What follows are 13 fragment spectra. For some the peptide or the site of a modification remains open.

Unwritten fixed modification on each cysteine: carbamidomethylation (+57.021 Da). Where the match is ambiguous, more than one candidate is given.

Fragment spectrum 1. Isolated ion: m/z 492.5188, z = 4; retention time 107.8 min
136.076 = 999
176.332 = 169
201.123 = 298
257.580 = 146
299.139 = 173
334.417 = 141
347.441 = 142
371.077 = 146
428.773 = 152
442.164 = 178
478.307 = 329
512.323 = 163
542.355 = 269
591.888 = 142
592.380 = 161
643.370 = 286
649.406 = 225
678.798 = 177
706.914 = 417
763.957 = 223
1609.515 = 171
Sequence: YYDLDDVVIRELLGRK
Assignment confidence: 0.90
Mass error: -3.2 ppm; Intensity explained: 50%; From protein: Acidic fibroblast growth factor intracellular-binding protein (LOC113498704, A0A7E5W1W9); Species: Trichoplusia ni
Ions assigned: 542.355 is y9 2+ | 591.888 is y10 2+ | 649.406 is y11 2+ | 706.914 is y12 2+ | 442.164 is b3 | 299.139 is a2 | 512.323 is int IREL | 136.076 is immonium Y

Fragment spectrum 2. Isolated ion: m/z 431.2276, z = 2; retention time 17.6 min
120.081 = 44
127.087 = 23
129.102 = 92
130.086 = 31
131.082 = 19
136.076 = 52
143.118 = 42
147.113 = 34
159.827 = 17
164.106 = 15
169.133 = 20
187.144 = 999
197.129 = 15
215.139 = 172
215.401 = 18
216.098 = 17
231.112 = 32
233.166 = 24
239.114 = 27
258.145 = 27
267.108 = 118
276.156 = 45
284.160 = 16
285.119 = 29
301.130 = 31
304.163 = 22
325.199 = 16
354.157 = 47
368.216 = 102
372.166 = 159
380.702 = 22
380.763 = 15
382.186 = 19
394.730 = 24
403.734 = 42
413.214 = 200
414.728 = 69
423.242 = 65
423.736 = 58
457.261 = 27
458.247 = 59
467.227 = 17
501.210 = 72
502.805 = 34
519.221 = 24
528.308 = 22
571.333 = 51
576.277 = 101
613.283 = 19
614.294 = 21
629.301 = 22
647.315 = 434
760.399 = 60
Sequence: TLAYHEK
Assignment confidence: 0.98
Mass error: +1.7 ppm; Intensity explained: 72%; From protein: non-specific serine/threonine protein kinase (LOC113492874, A0A7E5VDN2); Species: Trichoplusia ni
Ions assigned: 147.113 is y1 | 276.156 is y2 | 413.214 is y3 | 576.277 is y4 | 647.315 is y5 | 760.399 is y6 | 380.702 is y6 2+ | 215.139 is b2 | 129.102 is y1-H2O | 130.086 is y1-NH3 | 258.145 is y2-H2O | 629.301 is y5-H2O | 197.129 is b2-H2O | 187.144 is a2 | 239.114 is int HE-CO | 267.108 is int HE | 301.130 is int YH | 372.166 is int AYH | 501.210 is int AYHE | 136.076 is immonium Y

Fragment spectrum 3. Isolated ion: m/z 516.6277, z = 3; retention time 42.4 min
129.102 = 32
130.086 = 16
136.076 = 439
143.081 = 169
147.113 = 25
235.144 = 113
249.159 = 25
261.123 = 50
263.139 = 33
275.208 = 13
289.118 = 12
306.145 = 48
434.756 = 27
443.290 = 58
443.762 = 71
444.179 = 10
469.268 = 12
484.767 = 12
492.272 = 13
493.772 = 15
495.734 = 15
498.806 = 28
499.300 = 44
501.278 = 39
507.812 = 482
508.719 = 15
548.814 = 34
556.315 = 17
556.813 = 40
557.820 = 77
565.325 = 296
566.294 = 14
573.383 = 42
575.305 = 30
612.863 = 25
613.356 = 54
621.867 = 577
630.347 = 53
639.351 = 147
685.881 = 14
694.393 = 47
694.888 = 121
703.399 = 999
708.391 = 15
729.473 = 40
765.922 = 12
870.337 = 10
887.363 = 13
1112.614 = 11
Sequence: unknown

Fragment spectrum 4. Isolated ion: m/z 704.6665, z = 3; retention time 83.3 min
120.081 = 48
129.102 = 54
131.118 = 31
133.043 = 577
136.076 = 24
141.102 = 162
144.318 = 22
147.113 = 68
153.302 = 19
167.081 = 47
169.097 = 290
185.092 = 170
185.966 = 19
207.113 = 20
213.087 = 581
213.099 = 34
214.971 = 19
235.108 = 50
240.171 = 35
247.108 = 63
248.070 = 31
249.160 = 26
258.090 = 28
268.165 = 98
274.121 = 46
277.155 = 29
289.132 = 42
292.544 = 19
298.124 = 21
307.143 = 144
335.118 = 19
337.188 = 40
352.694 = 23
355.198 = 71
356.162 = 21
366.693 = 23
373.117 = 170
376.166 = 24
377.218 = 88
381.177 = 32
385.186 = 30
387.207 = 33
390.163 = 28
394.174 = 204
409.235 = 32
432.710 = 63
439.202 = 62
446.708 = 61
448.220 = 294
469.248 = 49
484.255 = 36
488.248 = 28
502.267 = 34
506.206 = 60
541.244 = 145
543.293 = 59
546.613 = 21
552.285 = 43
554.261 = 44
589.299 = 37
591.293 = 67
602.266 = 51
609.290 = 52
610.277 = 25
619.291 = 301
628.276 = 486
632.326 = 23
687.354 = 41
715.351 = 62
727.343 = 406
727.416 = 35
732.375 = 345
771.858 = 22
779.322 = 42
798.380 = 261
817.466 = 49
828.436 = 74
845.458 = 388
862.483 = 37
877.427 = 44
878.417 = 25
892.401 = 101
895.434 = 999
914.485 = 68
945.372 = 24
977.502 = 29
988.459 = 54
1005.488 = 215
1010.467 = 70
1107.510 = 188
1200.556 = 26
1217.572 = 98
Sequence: no confident match

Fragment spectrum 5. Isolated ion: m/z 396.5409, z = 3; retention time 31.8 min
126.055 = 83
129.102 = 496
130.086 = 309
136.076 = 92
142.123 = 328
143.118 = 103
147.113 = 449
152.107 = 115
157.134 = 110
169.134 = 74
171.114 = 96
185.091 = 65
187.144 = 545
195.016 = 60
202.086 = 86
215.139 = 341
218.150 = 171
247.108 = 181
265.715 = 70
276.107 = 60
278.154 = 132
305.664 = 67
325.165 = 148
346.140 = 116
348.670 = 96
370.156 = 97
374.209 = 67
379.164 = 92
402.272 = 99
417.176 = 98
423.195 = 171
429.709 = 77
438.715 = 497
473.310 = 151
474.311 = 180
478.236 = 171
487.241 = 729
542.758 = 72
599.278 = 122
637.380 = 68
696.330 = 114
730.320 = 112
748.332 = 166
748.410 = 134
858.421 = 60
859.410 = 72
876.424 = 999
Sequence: LTPPSREEMK
Assignment confidence: 0.80
Ions assigned: 147.113 is y1 | 278.154 is y2 | 876.424 is y7 | 438.715 is y7 2+ | 487.241 is y8 2+ | 325.165 is y8 3+ | 215.139 is b2 | 129.102 is y1-H2O | 130.086 is y1-NH3 | 858.421 is y7-H2O | 429.709 is y7-H2O 2+ | 478.236 is y8-H2O 2+ | 187.144 is a2 | 185.091 is int PS | 599.278 is int PSREE | 696.330 is int PPSREE | 730.320 is int PSREEM

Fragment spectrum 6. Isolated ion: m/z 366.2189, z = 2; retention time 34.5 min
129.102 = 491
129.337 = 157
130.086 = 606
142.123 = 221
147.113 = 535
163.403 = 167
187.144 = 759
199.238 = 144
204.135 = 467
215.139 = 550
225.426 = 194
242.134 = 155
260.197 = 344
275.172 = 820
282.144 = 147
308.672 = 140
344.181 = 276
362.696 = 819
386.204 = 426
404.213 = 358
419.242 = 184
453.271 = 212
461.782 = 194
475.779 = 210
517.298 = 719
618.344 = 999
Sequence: LTLEAGK
Assignment confidence: 0.98
Mass error: +1.0 ppm; Intensity explained: 68%; From protein: CDGSH iron-sulfur domain-containing protein 3, mitochondrial (LOC113493704, A0A7E5VH16); Species: Trichoplusia ni
Ions assigned: 147.113 is y1 | 204.135 is y2 | 275.172 is y3 | 404.213 is y4 | 517.298 is y5 | 618.344 is y6 | 215.139 is b2 | 129.102 is y1-H2O | 130.086 is y1-NH3 | 386.204 is y4-H2O | 187.144 is a2 | 344.181 is int TLE

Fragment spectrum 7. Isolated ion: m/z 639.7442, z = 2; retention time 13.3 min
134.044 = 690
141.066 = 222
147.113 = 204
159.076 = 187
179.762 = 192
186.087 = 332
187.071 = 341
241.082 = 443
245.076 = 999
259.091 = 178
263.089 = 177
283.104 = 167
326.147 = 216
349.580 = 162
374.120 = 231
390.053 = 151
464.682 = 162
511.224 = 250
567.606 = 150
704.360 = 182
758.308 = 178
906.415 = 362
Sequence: unidentified

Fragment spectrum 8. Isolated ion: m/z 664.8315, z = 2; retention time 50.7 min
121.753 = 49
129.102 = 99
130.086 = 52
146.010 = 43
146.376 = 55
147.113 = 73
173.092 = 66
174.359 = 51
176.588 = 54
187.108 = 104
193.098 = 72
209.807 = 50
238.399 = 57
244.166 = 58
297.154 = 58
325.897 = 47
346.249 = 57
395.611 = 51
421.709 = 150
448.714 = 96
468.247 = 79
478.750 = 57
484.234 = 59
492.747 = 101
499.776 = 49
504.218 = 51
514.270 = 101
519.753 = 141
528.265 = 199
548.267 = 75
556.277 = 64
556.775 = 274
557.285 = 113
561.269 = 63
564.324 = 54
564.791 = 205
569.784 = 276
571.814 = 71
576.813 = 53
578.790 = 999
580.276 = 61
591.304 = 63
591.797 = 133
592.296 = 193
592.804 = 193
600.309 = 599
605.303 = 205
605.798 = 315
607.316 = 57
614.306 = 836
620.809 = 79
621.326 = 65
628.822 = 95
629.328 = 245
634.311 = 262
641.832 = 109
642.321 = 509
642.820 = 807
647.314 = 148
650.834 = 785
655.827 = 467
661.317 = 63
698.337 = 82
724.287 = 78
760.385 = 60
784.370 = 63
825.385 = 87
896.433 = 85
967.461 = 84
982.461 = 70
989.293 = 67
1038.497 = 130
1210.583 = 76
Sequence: no confident match

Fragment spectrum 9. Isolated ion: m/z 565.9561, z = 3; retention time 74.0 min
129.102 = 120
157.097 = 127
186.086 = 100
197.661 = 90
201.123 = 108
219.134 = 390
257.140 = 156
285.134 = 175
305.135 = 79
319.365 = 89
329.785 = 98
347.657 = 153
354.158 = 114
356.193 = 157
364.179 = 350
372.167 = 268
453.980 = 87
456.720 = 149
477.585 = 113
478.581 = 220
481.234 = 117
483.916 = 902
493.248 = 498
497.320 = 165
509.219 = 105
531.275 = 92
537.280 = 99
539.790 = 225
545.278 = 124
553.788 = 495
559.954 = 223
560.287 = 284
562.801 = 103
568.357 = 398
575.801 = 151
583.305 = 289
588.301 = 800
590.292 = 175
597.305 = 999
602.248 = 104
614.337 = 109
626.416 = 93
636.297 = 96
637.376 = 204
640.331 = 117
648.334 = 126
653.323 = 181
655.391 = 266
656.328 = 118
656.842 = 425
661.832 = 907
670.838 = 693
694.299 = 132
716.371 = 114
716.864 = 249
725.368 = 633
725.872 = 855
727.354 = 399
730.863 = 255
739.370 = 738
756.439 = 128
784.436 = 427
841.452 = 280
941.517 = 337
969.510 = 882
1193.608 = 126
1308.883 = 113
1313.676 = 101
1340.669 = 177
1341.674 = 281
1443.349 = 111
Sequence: unknown

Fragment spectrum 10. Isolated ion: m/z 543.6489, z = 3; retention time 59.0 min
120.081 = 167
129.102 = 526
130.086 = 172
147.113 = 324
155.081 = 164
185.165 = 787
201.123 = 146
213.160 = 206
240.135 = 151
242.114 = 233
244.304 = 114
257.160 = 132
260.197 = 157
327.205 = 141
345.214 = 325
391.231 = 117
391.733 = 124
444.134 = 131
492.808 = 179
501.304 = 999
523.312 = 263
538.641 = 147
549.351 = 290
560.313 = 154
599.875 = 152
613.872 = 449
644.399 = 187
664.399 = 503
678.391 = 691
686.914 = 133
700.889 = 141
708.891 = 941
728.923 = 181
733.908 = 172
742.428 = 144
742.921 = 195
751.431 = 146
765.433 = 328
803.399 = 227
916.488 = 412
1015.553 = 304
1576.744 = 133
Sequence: VLGSRTSVTNIPGSLK
Assignment confidence: 0.90
Mass error: -0.5 ppm; Intensity explained: 45%; From protein: Uncharacterized protein LOC113495168 (LOC113495168, A0A7E5VMR9); Species: Trichoplusia ni
Ions assigned: 147.113 is y1 | 260.197 is y2 | 501.304 is y5 | 708.891 is y14 2+ | 765.433 is y15 2+ | 213.160 is b2 | 257.160 is b5 2+ | 1015.553 is b10 | 129.102 is y1-H2O | 130.086 is y1-NH3 | 391.733 is b8-H2O 2+ | 185.165 is a2 | 242.114 is int PGS

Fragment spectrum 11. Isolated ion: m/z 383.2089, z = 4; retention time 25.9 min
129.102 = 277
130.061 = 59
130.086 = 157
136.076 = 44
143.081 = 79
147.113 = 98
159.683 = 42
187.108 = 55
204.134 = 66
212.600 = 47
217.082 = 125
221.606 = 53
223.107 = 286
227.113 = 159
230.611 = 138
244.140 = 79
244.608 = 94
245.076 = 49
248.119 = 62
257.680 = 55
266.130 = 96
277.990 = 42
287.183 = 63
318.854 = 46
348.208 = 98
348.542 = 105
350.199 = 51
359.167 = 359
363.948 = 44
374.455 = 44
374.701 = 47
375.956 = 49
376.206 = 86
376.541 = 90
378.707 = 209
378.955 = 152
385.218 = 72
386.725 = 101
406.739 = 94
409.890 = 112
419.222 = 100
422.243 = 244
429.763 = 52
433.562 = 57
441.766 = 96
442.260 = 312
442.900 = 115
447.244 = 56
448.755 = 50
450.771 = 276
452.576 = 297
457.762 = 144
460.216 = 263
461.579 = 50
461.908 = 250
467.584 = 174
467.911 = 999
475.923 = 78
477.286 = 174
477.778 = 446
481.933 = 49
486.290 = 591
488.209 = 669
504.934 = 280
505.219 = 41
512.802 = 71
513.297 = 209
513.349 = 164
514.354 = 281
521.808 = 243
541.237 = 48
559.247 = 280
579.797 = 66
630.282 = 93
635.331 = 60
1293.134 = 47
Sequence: SRDEAAALRREAGK
Assignment confidence: 0.98
Mass error: -0.3 ppm; Intensity explained: 59%; From protein: Mitotic spindle assembly checkpoint protein MAD1 (LOC113504159, A0A7E5WPQ0); Species: Trichoplusia ni
Ions assigned: 147.113 is y1 | 204.134 is y2 | 450.771 is y8 2+ | 486.290 is y9 2+ | 521.808 is y10 2+ | 348.208 is y10 3+ | 244.140 is b2 | 359.167 is b3 | 488.209 is b4 | 244.608 is b4 2+ | 559.247 is b5 | 630.282 is b6 | 376.206 is b10 3+ | 419.222 is b11 3+ | 442.900 is b12 3+ | 461.908 is b13 3+ | 129.102 is y1-H2O | 130.086 is y1-NH3 | 187.108 is y2-NH3 | 350.199 is y6-NH3 2+ | 406.739 is y7-NH3 2+ | 441.766 is y8-H2O 2+ | 442.260 is y8-NH3 2+ | 477.286 is y9-H2O 2+ | 477.778 is y9-NH3 2+ | 512.802 is y10-H2O 2+ | 513.297 is y10-NH3 2+ | 635.331 is y12-NH3 2+ | 227.113 is b2-NH3 | 541.237 is b5-H2O | 460.216 is a4 | 378.707 is precursor-H2O 4+ | 378.955 is precursor-NH3 4+ | 143.081 is int AA | 217.082 is int DE-CO | 245.076 is int DE | 348.542 is y10 3+ iso1 | 376.541 is b10 3+ iso1

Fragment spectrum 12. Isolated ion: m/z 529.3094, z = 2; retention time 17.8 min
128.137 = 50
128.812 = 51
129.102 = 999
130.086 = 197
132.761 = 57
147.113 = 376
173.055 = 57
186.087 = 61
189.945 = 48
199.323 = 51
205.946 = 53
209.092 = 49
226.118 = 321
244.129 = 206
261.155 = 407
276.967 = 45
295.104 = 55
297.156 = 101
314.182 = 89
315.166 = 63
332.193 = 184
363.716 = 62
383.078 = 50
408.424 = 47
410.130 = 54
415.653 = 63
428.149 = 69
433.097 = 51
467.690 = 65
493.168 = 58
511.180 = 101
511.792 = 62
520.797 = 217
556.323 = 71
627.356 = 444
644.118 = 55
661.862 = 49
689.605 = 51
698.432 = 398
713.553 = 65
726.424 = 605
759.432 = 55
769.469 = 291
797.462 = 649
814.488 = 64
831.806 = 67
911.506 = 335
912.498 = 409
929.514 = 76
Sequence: AARAVSAVANK
Assignment confidence: 0.90
Mass error: +0.2 ppm; Intensity explained: 70%; From protein: Integrator complex subunit 7 (LOC113499914, A0A7E5W6S5); Species: Trichoplusia ni
Ions assigned: 147.113 is y1 | 261.155 is y2 | 332.193 is y3 | 759.432 is y8 | 556.323 is b6 | 627.356 is b7 | 314.182 is b7 2+ | 726.424 is b8 | 363.716 is b8 2+ | 797.462 is b9 | 911.506 is b10 | 129.102 is y1-H2O | 130.086 is y1-NH3 | 244.129 is y2-NH3 | 315.166 is y3-NH3 | 698.432 is a8 | 769.469 is a9 | 520.797 is precursor-NH3 2+ | 186.087 is int AN

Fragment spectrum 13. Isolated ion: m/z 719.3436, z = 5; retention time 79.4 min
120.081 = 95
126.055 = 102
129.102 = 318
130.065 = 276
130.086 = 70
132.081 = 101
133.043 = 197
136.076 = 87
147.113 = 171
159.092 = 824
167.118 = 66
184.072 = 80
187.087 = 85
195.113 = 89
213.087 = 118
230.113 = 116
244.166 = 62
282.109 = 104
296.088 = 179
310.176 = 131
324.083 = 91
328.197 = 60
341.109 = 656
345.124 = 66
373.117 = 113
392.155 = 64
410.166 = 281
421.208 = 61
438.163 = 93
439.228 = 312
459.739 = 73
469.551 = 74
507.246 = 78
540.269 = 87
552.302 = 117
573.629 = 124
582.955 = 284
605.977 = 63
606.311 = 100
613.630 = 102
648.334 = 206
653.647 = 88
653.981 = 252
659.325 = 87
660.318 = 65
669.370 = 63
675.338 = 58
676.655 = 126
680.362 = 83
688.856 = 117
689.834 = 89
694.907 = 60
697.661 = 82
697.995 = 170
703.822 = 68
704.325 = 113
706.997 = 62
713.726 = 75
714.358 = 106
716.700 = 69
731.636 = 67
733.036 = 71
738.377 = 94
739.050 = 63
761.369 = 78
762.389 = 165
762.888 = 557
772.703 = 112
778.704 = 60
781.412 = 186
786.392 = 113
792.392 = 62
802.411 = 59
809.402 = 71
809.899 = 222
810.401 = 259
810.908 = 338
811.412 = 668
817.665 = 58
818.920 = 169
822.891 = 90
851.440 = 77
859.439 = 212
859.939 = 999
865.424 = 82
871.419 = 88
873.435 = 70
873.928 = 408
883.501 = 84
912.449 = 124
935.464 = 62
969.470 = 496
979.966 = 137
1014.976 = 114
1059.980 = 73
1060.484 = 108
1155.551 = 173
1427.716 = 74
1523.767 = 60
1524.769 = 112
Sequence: not identified

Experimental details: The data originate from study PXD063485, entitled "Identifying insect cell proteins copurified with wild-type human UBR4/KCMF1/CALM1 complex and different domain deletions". The analysed material came from Trichoplusia ni. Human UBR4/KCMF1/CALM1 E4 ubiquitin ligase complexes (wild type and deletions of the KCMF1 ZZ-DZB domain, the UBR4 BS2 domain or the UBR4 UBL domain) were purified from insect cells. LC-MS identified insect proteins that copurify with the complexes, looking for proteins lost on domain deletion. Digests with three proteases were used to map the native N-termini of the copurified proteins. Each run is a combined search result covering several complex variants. The sample: strain: High Five cells; material: purified recombinant human UBR4/KCMF1/CALM1 complex with copurified insect proteins; extract: HisTrap affinity and size-exclusion purification. Proteins were cut into peptides with trypsin. Acquisition details: instrument Orbitrap Exploris 480, fragmentation HCD.